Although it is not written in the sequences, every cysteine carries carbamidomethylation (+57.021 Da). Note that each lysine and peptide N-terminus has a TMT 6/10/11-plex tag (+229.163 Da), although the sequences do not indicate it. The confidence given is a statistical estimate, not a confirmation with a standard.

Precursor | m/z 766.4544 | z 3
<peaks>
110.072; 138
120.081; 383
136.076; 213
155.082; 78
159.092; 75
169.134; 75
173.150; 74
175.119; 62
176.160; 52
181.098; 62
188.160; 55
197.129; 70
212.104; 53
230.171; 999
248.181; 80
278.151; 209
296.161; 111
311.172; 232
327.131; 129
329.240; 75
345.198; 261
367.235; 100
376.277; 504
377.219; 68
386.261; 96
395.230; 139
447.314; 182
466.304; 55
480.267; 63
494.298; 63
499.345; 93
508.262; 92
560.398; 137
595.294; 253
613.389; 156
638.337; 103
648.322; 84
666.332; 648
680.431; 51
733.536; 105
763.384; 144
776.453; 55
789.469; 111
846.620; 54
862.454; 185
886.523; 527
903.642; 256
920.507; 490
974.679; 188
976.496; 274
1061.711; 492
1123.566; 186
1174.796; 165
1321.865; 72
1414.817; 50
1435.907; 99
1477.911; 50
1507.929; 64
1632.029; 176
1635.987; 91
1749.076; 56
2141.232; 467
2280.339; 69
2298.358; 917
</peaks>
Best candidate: DYSAPVNFISAGLKK, probability 99%
Molecular formula: C98[13C]12H176N21[15N]3O28 | Theoretical neutral mass: 2296.3400 Da | Mass error: +0.6 ppm | Share of listed intensity explained: 54% | Measured neutral mass: 2296.341 Da | Stretches of unproven order: none
Annotation:
<peaks>
110.072; 138 (none)
120.081; 383 (Imm-F)
136.076; 213 (Imm-Y)
155.082; 78 (none)
159.092; 75 (none)
169.134; 75 (internal PV-CO)
173.150; 74 (none)
175.119; 62 (none)
176.160; 52 (none)
181.098; 62 (none)
188.160; 55 (none)
197.129; 70 (internal PV)
212.104; 53 (none)
230.171; 999 (whole tag)
248.181; 80 (none)
278.151; 209 (none)
296.161; 111 (none)
311.172; 232 (internal PVN)
327.131; 129 (none)
329.240; 75 (none)
345.198; 261 (b1)
367.235; 100 (none)
376.277; 504 (y1)
377.219; 68 (none)
386.261; 96 (none)
395.230; 139 (none)
447.314; 182 (none)
466.304; 55 (none)
480.267; 63 (a2)
494.298; 63 (none)
499.345; 93 (none)
508.262; 92 (b2)
560.398; 137 (none)
595.294; 253 (b3)
613.389; 156 (none)
638.337; 103 (a4)
648.322; 84 (b4-H2O)
666.332; 648 (b4)
680.431; 51 (none)
733.536; 105 (y2)
763.384; 144 (b5)
776.453; 55 (none)
789.469; 111 (none)
846.620; 54 (y3)
862.454; 185 (b6)
886.523; 527 (none)
903.642; 256 (y4)
920.507; 490 (none)
974.679; 188 (y5)
976.496; 274 (b7)
1061.711; 492 (y6)
1123.566; 186 (b8)
1174.796; 165 (y7)
1321.865; 72 (y8)
1414.817; 50 (none)
1435.907; 99 (y9)
1477.911; 50 (none)
1507.929; 64 (none)
1632.029; 176 (y11)
1635.987; 91 (none)
1749.076; 56 (none)
2141.232; 467 (none)
2280.339; 69 (none)
2298.358; 917 (none)
</peaks>

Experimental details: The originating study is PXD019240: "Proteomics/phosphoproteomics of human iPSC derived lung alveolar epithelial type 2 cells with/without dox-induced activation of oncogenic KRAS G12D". The origin of the sample is Homo sapiens. Experimental condition: strain: iPSC line with NKX2-1 GFP and SFTPC tdTomato reporters; material: iPSC-derived alveolar epithelial type 2 cells; genotype: doxycycline-inducible KRAS G12D in AAVS1; extract: whole proteome; tmt mix: doxycycline vs vehicle. The digestion used trypsin. Spectra were acquired on Q Exactive HF-X. Peaks come from MaxQuant's processed lists, in which most multiply charged fragments are given as 1+.